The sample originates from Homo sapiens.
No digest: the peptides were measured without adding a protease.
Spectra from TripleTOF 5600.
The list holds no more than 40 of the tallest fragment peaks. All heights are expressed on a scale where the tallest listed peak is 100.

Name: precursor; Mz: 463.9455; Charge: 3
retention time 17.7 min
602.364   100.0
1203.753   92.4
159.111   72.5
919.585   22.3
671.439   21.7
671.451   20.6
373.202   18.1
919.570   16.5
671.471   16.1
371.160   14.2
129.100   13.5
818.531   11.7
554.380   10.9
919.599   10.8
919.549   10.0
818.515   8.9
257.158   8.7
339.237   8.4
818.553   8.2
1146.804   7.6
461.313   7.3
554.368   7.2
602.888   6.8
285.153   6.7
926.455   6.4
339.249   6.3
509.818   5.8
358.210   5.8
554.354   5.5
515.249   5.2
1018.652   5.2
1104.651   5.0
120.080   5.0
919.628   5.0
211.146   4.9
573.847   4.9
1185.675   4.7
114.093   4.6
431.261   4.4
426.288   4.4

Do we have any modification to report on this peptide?
No, none to report.

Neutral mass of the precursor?
M = (m/z − 1.00728) × 3 = 1388.815 Da.

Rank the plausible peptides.
SVGGAVTFPLKSKV, 0.99

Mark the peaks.
602.364 → y12²⁺
1203.753 → y12
159.111 → a2
671.451 → y6
919.570 → y8
818.515 → y7
339.237 → PLK internal
461.313 → y4
554.368 → PLKSK internal
285.153 → VGGA internal
509.818 → y9²⁺
358.210 → FPL internal
1018.652 → y9
120.080 → F immonium
211.146 → PL internal
573.847 → y11²⁺
1185.675 → y12-H2O

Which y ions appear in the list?
y4, y6, y7, y8, y9, y11 and y12.

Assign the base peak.
m/z 602.364 is y12²⁺: the last 12 residues (GGAVTFPLKSKV), charge 2+.